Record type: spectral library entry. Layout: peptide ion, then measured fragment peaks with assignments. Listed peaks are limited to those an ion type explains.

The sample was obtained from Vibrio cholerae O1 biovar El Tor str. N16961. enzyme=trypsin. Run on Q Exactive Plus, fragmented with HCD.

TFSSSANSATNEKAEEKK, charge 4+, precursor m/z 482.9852
102.055 25 imm(E)
120.081 33 imm(F)
129.102 69 y1-H2O
130.086 26 y1-NH3
147.112 43 y1
221.128 100 a2
249.122 24 b2
275.207 19 y2
492.205 11 b5-H2O
538.782 29 y9^2
574.301 25 y10^2
586.319 9 y5-H2O
604.334 15 y5
617.815 22 y11^2
666.332 11 y12-NH3^2
674.839 13 y12^2
732.427 12 y6
745.359 11 y14-NH3^2
Assignment confidence: firm

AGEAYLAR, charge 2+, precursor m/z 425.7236
101.071 8 a2
129.065 9 b2
136.075 9 imm(Y)
158.092 11 y1-NH3
175.118 53 y1
230.113 10 a3
240.097 25 b3-H2O
258.107 8 b3
311.133 8 b4-H2O
416.717 49 precursor-H2O^2
504.289 6 y4-H2O
522.302 60 y4
593.338 100 y5
704.366 5 y6-H2O
722.380 17 y6
Assignment confidence: good

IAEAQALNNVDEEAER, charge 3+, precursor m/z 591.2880
101.071 9 imm(Q)
102.055 10 imm(E)
157.133 18 a2
175.118 25 y1
185.128 21 b2
375.194 10 y3
504.238 15 y4
513.266 8 b5
567.283 7 b6-NH3
584.302 17 b6
615.275 8 y5-H2O
633.279 27 y5
730.294 8 y6-H2O
748.308 100 y6
847.377 15 y7
925.476 7 b9
961.425 9 y8
1075.459 9 y9
Assignment confidence: firm

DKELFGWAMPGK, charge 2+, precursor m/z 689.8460
120.081 23 imm(F)
129.102 62 y1-H2O
130.086 11 y1-NH3
147.112 19 y1
159.091 42 imm(W)
186.123 8 y2-H2O
204.134 17 y2
226.118 23 b2-H2O
244.128 17 b2
283.176 7 y3-H2O
301.186 100 y3
355.160 13 b3-H2O
373.170 21 b3
432.226 17 y4
486.255 10 b4
503.265 9 y5
632.334 34 y11^2
633.326 8 b5
746.363 21 y7
893.430 23 y8
947.459 6 b8
1006.514 16 y9
1135.556 12 y10
Assignment confidence: firm